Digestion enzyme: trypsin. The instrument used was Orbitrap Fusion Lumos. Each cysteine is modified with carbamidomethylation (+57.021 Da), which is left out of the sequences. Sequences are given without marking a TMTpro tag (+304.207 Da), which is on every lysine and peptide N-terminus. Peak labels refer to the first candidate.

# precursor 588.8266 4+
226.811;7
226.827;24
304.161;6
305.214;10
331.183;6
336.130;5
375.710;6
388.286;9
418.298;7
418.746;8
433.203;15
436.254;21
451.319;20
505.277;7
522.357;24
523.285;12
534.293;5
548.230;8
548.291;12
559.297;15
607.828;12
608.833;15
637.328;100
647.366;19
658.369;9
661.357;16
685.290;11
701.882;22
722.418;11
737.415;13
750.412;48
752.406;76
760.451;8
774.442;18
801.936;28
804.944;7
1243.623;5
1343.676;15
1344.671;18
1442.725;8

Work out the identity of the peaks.
304.161 -> y2 +ER | 433.203 -> y3 +E | 548.230 -> y4 +D | 685.290 -> y5 +H | 559.297 -> y6++ +K | 608.833 -> y7++ +V | 658.369 -> y8++ +V | 701.882 -> y9++ +S | 752.406 -> y10++ +T | 801.936 -> y11++ +V | 436.254 -> b1 +M | 523.285 -> b2 +S | 637.328 -> b3 +N | 750.412 -> b4 +L | 505.277 -> b2-H2O | 722.418 -> a4 | 305.214 -> tag ion

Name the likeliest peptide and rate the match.
MSNLVTSVVKHDEER, 0.99

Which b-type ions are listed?
b1, b2, b3 and b4.

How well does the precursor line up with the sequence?
The theoretical m/z is 588.8264, which gives an error of +0.4 ppm.

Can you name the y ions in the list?
y2, y3, y4, y5, y6, y7, y8, y9, y10 and y11.

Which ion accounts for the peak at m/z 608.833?
At m/z 608.833 the ion is y7++, which denotes the last 7 residues (VKHDEER), charge 2+.